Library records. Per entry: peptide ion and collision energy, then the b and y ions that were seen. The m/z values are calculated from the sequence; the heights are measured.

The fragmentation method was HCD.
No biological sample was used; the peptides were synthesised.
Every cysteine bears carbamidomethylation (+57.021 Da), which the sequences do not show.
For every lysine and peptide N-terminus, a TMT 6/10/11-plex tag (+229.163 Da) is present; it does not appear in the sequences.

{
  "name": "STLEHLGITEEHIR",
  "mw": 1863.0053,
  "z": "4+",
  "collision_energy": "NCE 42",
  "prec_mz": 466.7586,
  "masses": [175.119, 213.135, 288.203, 317.202, 392.701, 399.221, 418.250, 425.262, 455.763, 484.274, 531.334, 540.816, 554.305, 660.377, 683.347, 784.395, 797.435, 897.479, 954.500],
  "heights": [0.60, 0.17, 0.40, 0.17, 0.05, 0.80, 0.47, 0.40, 0.10, 0.34, 0.46, 0.03, 0.28, 1.00, 0.13, 0.29, 0.12, 0.03, 0.11],
  "label": ["y1", "y3^2+", "y2", "b1", "y6^2+", "b5^2+", "b2", "y3", "b6^2+", "b7^2+", "b3", "b8^2+", "y4", "b4", "y5", "y6", "b5", "y7", "y8"]
}

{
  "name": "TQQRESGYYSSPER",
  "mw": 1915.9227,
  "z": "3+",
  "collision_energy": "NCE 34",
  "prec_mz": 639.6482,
  "masses": [175.119, 372.222, 436.743, 575.278, 590.301, 671.833, 715.349, 738.342, 758.865, 871.913],
  "heights": [1.00, 0.29, 0.14, 0.29, 0.14, 0.14, 0.14, 0.14, 0.43, 0.43],
  "label": ["y1", "b4^2+", "b5^2+", "y5", "b8^2+", "b9^2+", "b10^2+", "y6", "b11^2+", "b13^2+"]
}

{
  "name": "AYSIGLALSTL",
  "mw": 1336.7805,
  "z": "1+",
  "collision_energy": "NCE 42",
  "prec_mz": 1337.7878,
  "masses": [233.150, 301.207, 464.271, 551.303, 664.387, 721.408, 834.492, 905.529],
  "heights": [0.02, 0.92, 0.75, 1.00, 0.24, 0.72, 0.18, 0.07],
  "label": ["y2", "b1", "b2", "b3", "b4", "b5", "b6", "b7"]
}

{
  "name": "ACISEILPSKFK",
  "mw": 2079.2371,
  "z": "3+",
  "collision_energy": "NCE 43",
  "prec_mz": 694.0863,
  "masses": [301.207, 376.276, 440.805, 461.238, 523.344, 532.847, 574.322, 589.389, 645.931, 661.354, 753.968, 790.397, 880.602, 903.481, 967.634, 1016.565, 1064.687, 1177.771],
  "heights": [0.36, 0.55, 0.05, 0.57, 0.31, 0.58, 0.29, 0.13, 0.03, 0.25, 0.05, 1.00, 0.04, 0.41, 0.11, 0.21, 0.44, 0.08],
  "label": ["b1", "y1", "y3^2+", "b2", "y2", "y5^2+", "b3", "y6^2+", "y7^2+", "b4", "y9^2+", "b5", "y3", "b6", "y4", "b7", "y5", "y6"]
}

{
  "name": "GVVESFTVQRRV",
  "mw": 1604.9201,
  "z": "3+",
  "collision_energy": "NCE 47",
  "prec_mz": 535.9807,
  "masses": [215.648, 274.187, 279.677, 287.192, 329.211, 379.735, 386.260, 430.288, 485.328, 496.785, 558.347, 561.307, 610.841, 614.371, 657.415, 666.877, 701.403, 758.463, 848.472, 949.519, 992.564, 1121.606],
  "heights": [0.01, 0.12, 0.05, 0.34, 0.01, 0.01, 1.00, 0.01, 0.55, 0.04, 0.02, 0.04, 0.03, 0.40, 0.01, 0.01, 0.18, 0.01, 0.03, 0.01, 0.01, 0.02],
  "label": ["y3^2+", "y2", "y4^2+", "b1", "y5^2+", "y6^2+", "b2", "y3", "b3", "y8^2+", "y4", "y9^2+", "y10^2+", "b4", "y5", "b10^2+", "b5", "y6", "b6", "b7", "y8", "y9"]
}

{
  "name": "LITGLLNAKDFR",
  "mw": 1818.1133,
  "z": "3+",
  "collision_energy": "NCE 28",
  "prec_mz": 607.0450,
  "masses": [175.119, 322.187, 343.254, 456.338, 557.386, 614.407, 631.875, 682.398, 691.960, 727.492, 738.940, 749.474, 823.008, 840.576, 979.552],
  "heights": [0.05, 0.63, 0.06, 0.04, 0.02, 0.04, 0.01, 0.05, 0.03, 0.06, 0.08, 1.00, 0.05, 0.02, 0.01],
  "label": ["y1", "y2", "b1", "b2", "b3", "b4", "y9^2+", "y10^2+", "b9^2+", "b5", "y11^2+", "b10^2+", "b11^2+", "b6", "y6"]
}

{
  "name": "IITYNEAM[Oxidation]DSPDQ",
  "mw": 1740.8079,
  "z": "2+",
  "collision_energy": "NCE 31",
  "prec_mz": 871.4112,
  "masses": [147.076, 262.103, 343.254, 359.156, 446.188, 456.338, 557.386, 561.215, 708.250, 720.449, 834.492, 963.535, 1034.572, 1181.607, 1296.634, 1383.666, 1595.746],
  "heights": [0.17, 0.21, 0.07, 1.00, 0.11, 0.12, 0.12, 0.01, 0.02, 0.13, 0.15, 0.29, 0.33, 0.13, 0.23, 0.39, 0.02],
  "label": ["y1", "y2", "b1", "y3", "y4", "b2", "b3", "y5", "y6", "b4", "b5", "b6", "b7", "b8", "b9", "b10", "b12"]
}

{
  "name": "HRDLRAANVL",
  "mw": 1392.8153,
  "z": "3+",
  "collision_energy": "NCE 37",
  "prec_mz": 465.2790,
  "masses": [132.102, 184.118, 231.170, 262.169, 319.682, 367.229, 376.224, 454.275, 489.793, 514.304, 523.330, 525.312, 582.333, 631.868, 638.357, 643.389, 756.473, 871.500],
  "heights": [0.33, 0.01, 0.07, 0.07, 0.29, 0.07, 0.03, 0.07, 0.04, 0.03, 0.01, 0.11, 1.00, 0.06, 0.14, 0.04, 0.11, 0.04],
  "label": ["y1", "b1^2+", "y2", "b2^2+", "b3^2+", "b1", "b4^2+", "b5^2+", "b6^2+", "y9^2+", "b2", "b7^2+", "b8^2+", "b9^2+", "b3", "y6", "y7", "y8"]
}

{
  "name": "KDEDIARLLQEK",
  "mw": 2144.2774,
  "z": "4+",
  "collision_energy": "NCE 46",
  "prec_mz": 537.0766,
  "masses": [253.163, 294.218, 351.731, 376.276, 416.252, 429.587, 467.282, 473.766, 505.318, 508.327, 530.308, 543.845, 547.663, 565.827, 590.677, 600.387, 633.377, 643.877, 657.901, 702.455, 722.422, 746.461, 756.961, 779.936, 820.990, 859.545, 946.525, 1059.609, 1130.646],
  "heights": [0.02, 0.04, 0.25, 0.56, 0.06, 0.05, 0.01, 1.00, 0.21, 0.01, 0.21, 0.03, 0.01, 0.17, 0.01, 0.18, 0.19, 0.03, 0.04, 0.03, 0.08, 0.11, 0.02, 0.03, 0.01, 0.06, 0.06, 0.01, 0.02],
  "label": ["y2^2+", "b1^2+", "b2^2+", "y1", "b3^2+", "b7^3+", "b8^3+", "b4^2+", "y2", "y6^2+", "b5^2+", "y7^2+", "b10^3+", "b6^2+", "b11^3+", "y8^2+", "y3", "b7^2+", "y9^2+", "b2", "y10^2+", "y4", "b9^2+", "y11^2+", "b10^2+", "y5", "b4", "b5", "b6"]
}

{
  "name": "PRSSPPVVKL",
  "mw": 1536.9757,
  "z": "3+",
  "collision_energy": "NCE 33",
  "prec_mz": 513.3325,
  "masses": [132.102, 242.166, 329.198, 377.724, 426.250, 441.305, 475.785, 489.360, 525.319, 588.428, 657.388, 687.497, 784.549, 881.602, 950.562, 1055.666],
  "heights": [0.11, 0.16, 0.56, 0.24, 0.72, 0.55, 1.00, 0.96, 0.61, 0.93, 0.15, 0.31, 0.53, 0.27, 0.16, 0.07],
  "label": ["y1", "b2^2+", "b4^2+", "b5^2+", "b6^2+", "y6^2+", "b7^2+", "y2", "b8^2+", "y3", "b4", "y4", "y5", "y6", "b7", "y8"]
}

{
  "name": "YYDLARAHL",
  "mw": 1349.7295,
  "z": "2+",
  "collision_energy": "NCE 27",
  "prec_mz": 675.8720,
  "masses": [269.161, 340.198, 393.234, 496.299, 506.277, 541.795, 556.297, 567.336, 610.325, 671.324, 680.420, 784.408, 795.447, 855.445, 958.510],
  "heights": [0.07, 0.07, 0.21, 0.02, 0.17, 0.09, 0.06, 0.05, 1.00, 0.94, 0.80, 0.05, 0.08, 0.02, 0.18],
  "label": ["y2", "y3", "b1", "y4", "b6^2+", "b7^2+", "b2", "y5", "b8^2+", "b3", "y6", "b4", "y7", "b5", "y8"]
}

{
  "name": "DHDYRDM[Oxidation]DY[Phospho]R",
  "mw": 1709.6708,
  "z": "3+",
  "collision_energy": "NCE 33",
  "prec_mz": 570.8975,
  "masses": [175.119, 241.632, 299.145, 345.197, 418.149, 458.727, 482.256, 516.241, 533.176, 557.705, 589.759, 597.283, 647.272, 680.211, 683.748, 768.787, 795.238],
  "heights": [0.04, 0.01, 0.03, 0.15, 0.64, 0.03, 0.03, 0.07, 0.02, 0.93, 0.01, 1.00, 0.35, 0.02, 0.06, 0.02, 0.02],
  "label": ["y1", "b2^2+", "b3^2+", "b1", "y2", "b5^2+", "b2", "b6^2+", "y3", "y7^2+", "b7^2+", "b3", "b8^2+", "y4", "y9^2+", "b9^2+", "y5"]
}